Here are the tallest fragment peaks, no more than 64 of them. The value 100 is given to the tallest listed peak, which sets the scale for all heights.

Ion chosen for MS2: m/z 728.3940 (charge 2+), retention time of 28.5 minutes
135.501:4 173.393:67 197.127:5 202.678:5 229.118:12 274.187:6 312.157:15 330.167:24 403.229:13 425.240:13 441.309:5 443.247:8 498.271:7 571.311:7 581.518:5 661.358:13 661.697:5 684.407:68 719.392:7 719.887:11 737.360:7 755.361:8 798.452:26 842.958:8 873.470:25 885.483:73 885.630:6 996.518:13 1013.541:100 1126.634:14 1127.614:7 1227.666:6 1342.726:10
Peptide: IDTIQSNPAIEVR - very strong, 99%
PTMs: none
Monoisotopic mass: 1454.7729 Da
Bonds covered: 8 of 12
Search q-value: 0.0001
Order not fixed by the main ion series: I1-D2, P8-I10, V12-R13
Assignments:
135.501 4 n/a
173.393 67 n/a
197.127 5 n/a
202.678 5 n/a
229.118 12 b2
274.187 6 y2
312.157 15 b3-H2O
330.167 24 b3
403.229 13 y3
425.240 13 b4-H2O
441.309 5 n/a
443.247 8 b4
498.271 7 y9-H2O²⁺
571.311 7 b5
581.518 5 n/a
661.358 13 n/a
661.697 5 n/a
684.407 68 y6
719.392 7 prec-H2O²⁺
719.887 11 prec-NH3²⁺
737.360 7 n/a
755.361 8 b7-NH3
798.452 26 y7
842.958 8 n/a
873.470 25 n/a
885.483 73 y8
885.630 6 n/a
996.518 13 y9-NH3
1013.541 100 y9
1126.634 14 y10
1127.614 7 n/a
1227.666 6 y11
1342.726 10 n/a

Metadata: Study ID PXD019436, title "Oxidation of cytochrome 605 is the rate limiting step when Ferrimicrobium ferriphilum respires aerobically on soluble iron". The sample analysed here came from Ferrimicrobium acidiphilum DSM 19497. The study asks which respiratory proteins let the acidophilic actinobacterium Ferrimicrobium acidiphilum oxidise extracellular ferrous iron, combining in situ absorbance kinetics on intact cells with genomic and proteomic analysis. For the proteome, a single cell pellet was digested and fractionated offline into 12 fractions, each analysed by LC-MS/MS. Recorded for this sample: run type: fraction series; strain: DSM 19497; material: cells; fraction: basic reverse phase fraction 06. For digestion, trypsin was used. Tandem mass spectra were obtained on Orbitrap Fusion by means of HCD fragmentation.